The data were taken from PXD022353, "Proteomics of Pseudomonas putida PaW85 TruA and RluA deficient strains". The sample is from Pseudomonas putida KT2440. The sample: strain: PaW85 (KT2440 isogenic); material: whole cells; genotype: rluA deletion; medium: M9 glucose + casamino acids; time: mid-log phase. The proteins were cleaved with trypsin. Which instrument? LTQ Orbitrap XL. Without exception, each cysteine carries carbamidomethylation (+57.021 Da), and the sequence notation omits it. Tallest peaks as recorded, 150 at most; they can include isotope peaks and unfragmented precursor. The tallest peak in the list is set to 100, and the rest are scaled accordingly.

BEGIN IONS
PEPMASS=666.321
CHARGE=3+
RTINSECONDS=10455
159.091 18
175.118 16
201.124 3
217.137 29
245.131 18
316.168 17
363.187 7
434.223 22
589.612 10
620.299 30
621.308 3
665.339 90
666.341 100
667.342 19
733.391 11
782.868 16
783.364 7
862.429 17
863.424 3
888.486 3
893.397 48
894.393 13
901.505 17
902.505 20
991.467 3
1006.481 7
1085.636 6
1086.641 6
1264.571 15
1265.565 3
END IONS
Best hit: LEREYSDLEEIWASEK, strong, 90%
Elemental formula: C88H133N21O32; Calculated monoisotopic mass: 1995.9426 Da; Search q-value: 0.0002; Source protein: Chaperone protein ClpB (clpB, Q88Q71); Taxon: Pseudomonas putida; Precursor neutral mass: 1995.941 Da; Residues the ladder does not order: L1-D7, S14-K16
Fragment annotation:
363.187	y3
434.223	y4
620.299	y5
733.391	y6
862.429	y7
991.467	y8
893.397	b7
1006.481	b8
1264.571	b10
159.091	immonium W
621.308	y5 isotope
894.393	b7 isotope
1265.565	b10 isotope